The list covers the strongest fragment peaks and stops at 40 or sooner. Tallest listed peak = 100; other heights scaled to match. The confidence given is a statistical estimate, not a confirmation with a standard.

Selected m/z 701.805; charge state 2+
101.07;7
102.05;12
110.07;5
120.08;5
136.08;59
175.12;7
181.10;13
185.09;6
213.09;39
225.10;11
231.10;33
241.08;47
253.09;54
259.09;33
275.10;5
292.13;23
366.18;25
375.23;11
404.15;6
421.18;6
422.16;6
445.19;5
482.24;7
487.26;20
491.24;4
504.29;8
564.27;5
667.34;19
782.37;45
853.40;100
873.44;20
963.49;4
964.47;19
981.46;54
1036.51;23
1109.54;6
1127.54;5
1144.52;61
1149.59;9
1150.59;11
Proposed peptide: (ac)-SEYQADYESLR
Probability: 0.90
Modified residues: acetylation on the N-terminus
Formula: C60H87N15O24
Calculated monoisotopic mass: 1401.6048 Da
Intensity explained: 62%
Cleavages seen: 7 of 10
Source protein: Apolipoprotein B-100 (APOB, P04114)
Protein positions: 1600-1610
Protein's organism: Homo sapiens
Order taken from the database: S1-E2, Y7-E8, S9-L10
Interpreted peaks: 175.12 [y1]; 375.23 [y3]; 667.34 [y5]; 782.37 [y6]; 853.40 [y7]; 981.46 [y8]; 1144.52 [y9]; 259.09 [b2]; 241.08 [b2-H2O]; 404.15 [b3-H2O]; 102.05 [a1]; 231.10 [a2]; 292.13 [YQ internal]; 101.07 [immonium Q]; 136.08 [immonium Y]

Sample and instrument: The sample originates from Homo sapiens. The protease used was trypsin. Precursor fragmentation: HCD.